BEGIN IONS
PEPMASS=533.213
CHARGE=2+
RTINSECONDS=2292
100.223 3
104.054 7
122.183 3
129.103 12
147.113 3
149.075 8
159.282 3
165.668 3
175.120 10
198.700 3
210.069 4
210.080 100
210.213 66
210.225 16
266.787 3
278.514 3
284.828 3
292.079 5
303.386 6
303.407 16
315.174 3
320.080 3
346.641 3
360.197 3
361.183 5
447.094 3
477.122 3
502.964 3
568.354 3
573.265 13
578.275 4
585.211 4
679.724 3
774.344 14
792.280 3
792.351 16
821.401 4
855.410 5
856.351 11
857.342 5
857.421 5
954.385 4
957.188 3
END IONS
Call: MC(cam)SNPDGER, probability 90%
Elemental formula: C39H64N14O17S2
Bond coverage: 4 of 8
Protein match: carboxylesterase (clt, Q9W2F4)
Species: Drosophila melanogaster
Stretches of unproven order: M1-C2, S3-N4, P5-D6, G7-E8
Peak labels:
104.054 imm(M)
175.120 y1
292.079 b2
361.183 y3
573.265 y5
774.344 y7

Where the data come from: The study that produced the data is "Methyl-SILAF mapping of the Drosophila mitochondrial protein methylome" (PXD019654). This one is from Drosophila melanogaster. The protease used was trypsin. Precursor fragmentation: HCD.